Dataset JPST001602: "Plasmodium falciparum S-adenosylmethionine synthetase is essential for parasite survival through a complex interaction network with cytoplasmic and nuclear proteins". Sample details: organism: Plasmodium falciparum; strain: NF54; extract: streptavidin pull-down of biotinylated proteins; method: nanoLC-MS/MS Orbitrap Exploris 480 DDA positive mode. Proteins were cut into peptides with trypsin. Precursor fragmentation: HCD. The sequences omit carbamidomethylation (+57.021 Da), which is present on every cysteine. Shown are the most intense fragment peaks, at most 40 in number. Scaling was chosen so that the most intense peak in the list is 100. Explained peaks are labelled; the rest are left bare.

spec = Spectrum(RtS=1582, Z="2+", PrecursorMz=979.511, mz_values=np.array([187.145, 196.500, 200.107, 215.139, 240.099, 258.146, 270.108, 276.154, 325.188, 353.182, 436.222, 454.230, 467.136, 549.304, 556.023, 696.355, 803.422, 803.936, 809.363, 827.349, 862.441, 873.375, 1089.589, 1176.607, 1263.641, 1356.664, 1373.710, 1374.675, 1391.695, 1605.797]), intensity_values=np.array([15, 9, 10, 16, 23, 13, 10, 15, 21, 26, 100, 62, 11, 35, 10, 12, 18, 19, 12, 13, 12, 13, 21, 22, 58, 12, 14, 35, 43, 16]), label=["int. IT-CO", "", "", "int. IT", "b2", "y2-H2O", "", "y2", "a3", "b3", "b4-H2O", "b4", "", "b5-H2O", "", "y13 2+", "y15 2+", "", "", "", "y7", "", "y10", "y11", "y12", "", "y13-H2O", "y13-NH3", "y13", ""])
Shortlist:
1. [Gln->pyro-Glu]-QQITIQSSGGLSKEEIEK: 99%
Mods: cyclisation to pyroglutamate on the N-terminus
Formula: C83H140N22O32
Explained intensity: 81%
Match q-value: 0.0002
Precursor neutral mass: 1957.007 Da